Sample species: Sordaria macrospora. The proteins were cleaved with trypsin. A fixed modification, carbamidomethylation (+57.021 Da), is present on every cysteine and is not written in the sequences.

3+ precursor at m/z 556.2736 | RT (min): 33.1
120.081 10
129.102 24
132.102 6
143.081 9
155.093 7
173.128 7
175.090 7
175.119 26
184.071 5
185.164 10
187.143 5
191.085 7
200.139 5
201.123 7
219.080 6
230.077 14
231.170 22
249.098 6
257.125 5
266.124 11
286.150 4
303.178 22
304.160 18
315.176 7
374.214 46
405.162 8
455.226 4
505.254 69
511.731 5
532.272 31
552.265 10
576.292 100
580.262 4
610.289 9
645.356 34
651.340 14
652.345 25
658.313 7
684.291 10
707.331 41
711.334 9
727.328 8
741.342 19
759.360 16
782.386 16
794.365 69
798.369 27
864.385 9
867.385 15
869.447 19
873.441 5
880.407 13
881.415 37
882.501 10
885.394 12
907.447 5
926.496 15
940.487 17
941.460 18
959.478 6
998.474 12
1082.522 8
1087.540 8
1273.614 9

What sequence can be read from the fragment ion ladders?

The 3+ precursor at m/z 556.2736 corresponds to a neutral mass of 1665.799 Da.

Here is the y series, read from the C-terminus and starting from water plus a proton (19.018):
y1 175.119: +156.101 = R
y2 304.160: +129.041 = E
y4 532.272: +228.112 = a gap, perhaps D + L/I, or E + V, or M + P
y5 645.356: +113.084 = L/I
y7 869.447: +224.091 = a gap, perhaps H + S
y8 940.487: +71.040 = A
y9 1087.540: +147.053 = F
y10 1273.614: +186.074 = W
Going from the last y ion to the whole peptide (MH+): 393.19 = a gap that this step does not resolve

b-ion series, N-terminus onward, starting at 1.007 (a proton):
b2 266.124: +265.117 = a gap, perhaps H + Q
b4 580.262: +314.138 = a gap, perhaps Q + W
b5 727.328: +147.066 = F
b6 798.369: +71.041 = A
b7 885.394: +87.025 = S

Joining the ladders at b 266.124 and y 1273.614: 128.08 = Q
Joining the ladders at b 885.394 and y 645.356: 137.06 = H

What the steps support is [265.117 Da]QWFASHL[228.112 Da]ER; they leave the rest open. Each L may be isoleucine.

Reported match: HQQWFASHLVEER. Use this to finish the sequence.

265.117 Da is HQ, whose residues add up to 265.117.
228.112 Da is VE, whose residues add up to 228.111.
Calculated mass 1665.801 Da; observed 1665.799 Da.

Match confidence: high, 99%
Peaks accounted for: F immonium = 120.081 | y1 = 175.119 | b2-NH3 = 249.098 | b2 = 266.124 | y2-H2O = 286.150 | y2 = 304.160 | b8 2+ = 511.731 | y4 = 532.272 | a4 = 552.265 | b4 = 580.262 | y5 = 645.356 | b5 = 727.328 | b6 = 798.369 | b7-H2O = 867.385 | y7 = 869.447 | b7 = 885.394 | y8 = 940.487 | y9 = 1087.540 | y10 = 1273.614
Likely interfering peptide: AKDGAGSATLSMAMAGAR, charge 3, m/z 555.94; its peaks: b2 = 200.139 | y3 = 303.178 | y4 = 374.214 | y5 = 505.254 | y6 = 576.292 | b8 = 658.313 | y7 = 707.331 | b9 = 759.360 | y8 = 794.365 | y9 = 907.447 | b11 = 959.478